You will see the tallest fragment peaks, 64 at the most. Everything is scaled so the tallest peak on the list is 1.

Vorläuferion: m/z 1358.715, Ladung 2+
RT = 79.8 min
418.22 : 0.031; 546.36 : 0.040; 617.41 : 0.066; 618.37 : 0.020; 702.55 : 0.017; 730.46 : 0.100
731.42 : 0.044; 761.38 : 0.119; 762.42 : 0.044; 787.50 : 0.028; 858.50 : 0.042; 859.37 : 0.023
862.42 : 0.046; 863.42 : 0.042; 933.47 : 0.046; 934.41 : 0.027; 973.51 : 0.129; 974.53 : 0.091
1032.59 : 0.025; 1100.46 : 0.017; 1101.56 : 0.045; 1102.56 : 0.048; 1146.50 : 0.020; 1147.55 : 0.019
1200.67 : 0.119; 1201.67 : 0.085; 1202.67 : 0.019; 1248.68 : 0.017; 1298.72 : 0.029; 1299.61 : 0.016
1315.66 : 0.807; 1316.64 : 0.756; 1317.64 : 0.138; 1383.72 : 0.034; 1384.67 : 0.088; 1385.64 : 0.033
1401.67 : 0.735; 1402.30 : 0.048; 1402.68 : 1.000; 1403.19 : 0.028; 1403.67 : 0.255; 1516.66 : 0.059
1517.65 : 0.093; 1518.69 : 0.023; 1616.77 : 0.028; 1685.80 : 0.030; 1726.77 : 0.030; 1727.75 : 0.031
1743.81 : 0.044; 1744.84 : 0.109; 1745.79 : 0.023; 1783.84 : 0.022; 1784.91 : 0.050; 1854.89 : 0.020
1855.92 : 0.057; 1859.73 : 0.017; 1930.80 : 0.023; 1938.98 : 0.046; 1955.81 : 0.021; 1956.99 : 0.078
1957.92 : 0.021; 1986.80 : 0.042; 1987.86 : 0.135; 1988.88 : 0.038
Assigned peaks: y(7) = 761.38, y(8) +T = 862.42, y(9) +A = 933.47, y(10) +V = 1032.59, y(11) +N = 1146.50, y(14) +PGT = 1401.67, y(15) +D = 1516.66, y(17) +QV = 1743.81, y(20) +GAD = 1986.80, b(2) +[+304.2071]-LQ = 546.36, b(3) +A = 617.41, b(4) +I = 730.46, b(5) +G = 787.50, b(6) +A = 858.50, b(7) +D = 973.51, b(8) +Q = 1101.56, b(9) +V = 1200.67, b(10) +D = 1315.66, b(15) = 1783.84, b(16) +A = 1854.89, y(14)-H2O = 1383.72, y(17)-NH3 = 1726.77, b(10)-NH3 = 1298.72, b(17)-NH3 = 1938.98, y(14)-NH3 or a(11) = 1384.67, b(3) M+1 = 618.37, b(4) M+1 = 731.42, y(7) M+1 = 762.42, b(6) M+1 = 859.37, y(9) M+1 = 934.41, b(7) M+1 = 974.53, b(9) M+1 = 1201.67, b(10)-NH3 M+1 = 1299.61, b(10) M+1 = 1316.64, y(17)-NH3 M+1 = 1727.75
Putative IDs:
  [+304.2071]-LQAIGADQVDPGTNVATPVFDGAR (confidence 99%)
PTMs: a TMTpro tag on the N-terminus; Elemental formula: C112[13C]7H191N31[15N]2O39; Calculated monoisotopic mass: 2715.4152 Da; Share of listed intensity explained: 61%; Bond coverage: 14 of 23; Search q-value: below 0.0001; From protein: DNA-directed RNA polymerase subunit beta (rpoB, A0A291QE99); Observed mass: 2715.415 Da

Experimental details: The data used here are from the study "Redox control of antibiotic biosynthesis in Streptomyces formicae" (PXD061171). The biological source of the sample is Streptomyces formicae. Recorded for this sample: material: whole-cell biomass; medium: SFM agar; time: 5 days growth. Proteolytic enzyme: trypsin. Spectra were acquired by CID fragmentation; the instrument was Orbitrap Eclipse. Low-resolution MS/MS; allow 0.5 m/z on fragment masses.